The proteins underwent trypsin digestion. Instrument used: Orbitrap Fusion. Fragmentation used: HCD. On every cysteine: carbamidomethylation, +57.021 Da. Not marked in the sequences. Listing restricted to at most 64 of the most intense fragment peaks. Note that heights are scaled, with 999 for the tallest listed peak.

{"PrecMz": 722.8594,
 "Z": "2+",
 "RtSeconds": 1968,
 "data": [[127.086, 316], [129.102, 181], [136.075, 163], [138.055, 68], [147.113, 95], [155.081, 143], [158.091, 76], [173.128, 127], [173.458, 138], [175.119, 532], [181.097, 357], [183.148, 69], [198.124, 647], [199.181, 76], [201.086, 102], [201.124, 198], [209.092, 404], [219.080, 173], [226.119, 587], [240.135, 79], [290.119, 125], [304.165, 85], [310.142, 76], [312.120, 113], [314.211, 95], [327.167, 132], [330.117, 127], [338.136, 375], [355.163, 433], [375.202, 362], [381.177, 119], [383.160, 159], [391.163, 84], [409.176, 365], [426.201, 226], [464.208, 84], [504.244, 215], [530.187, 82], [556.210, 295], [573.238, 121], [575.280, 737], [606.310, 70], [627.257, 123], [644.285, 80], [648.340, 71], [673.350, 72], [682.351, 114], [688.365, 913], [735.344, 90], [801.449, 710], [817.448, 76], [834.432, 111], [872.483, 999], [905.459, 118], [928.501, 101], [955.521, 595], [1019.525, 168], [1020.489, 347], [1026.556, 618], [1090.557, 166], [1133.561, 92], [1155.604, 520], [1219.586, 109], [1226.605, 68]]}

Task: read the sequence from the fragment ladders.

A precursor at m/z 722.8594 with charge 2+ means a neutral mass of 1443.704 Da.

The y series is read from the C-terminus and starts from water plus a proton (19.018):
y1 175.119: +156.101 = R
y2 304.165: +129.046 = E
y3 375.202: +71.037 = A
y4 504.244: +129.042 = E
y5 575.280: +71.036 = A
y6 688.365: +113.085 = L/I
y7 801.449: +113.084 = L/I
y8 872.483: +71.034 = A
y9 1019.525: +147.042 = M(+15.99)
y10 1090.557: +71.032 = A
y11 1219.586: +129.029 = E
From the end of the y ladder to the whole peptide (MH+): 225.13 = a gap that fits P + Q (order open)

b series, read from the N-terminus, beginning at a proton (1.007):
b? 155.081: +154.074 = a gap that fits G + P (order open)
b? 226.119: +71.038 = A
b? 355.163: +129.044 = E
b? 426.201: +71.038 = A
b? 573.238: +147.037 = M(+15.99)

So far the sequence reads [gap 154.074]AEAM[+15.9949]ALLAEAER, with masses in place of the unread parts. Read L as L or I.

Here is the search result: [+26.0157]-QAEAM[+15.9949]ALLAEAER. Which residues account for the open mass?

The gap of 154.074 is [+26.0157]-Q, calculated 154.074.
The whole peptide comes to 1443.703 Da, against 1443.704 measured.

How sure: 85%
Peak annotations:
127.09	a1
155.08	b1
158.09	y1-NH3
175.12	y1
198.12	a2
201.09	AE internal
209.09	b2-NH3
219.08	AM[+15.9949] internal
226.12	b2
290.12	AM[+15.9949]A internal
304.17	y2
327.17	a3
338.14	b3-NH3
355.16	b3
375.20	y3
409.18	b4-NH3
426.20	b4
504.24	y4
556.21	b5-NH3
573.24	b5
575.28	y5
627.26	b6-NH3
688.37	y6
801.45	y7
872.48	y8
955.52	y9-CH4SO
1019.53	y9
1026.56	y10-CH4SO
1090.56	y10
1155.60	y11-CH4SO
1219.59	y11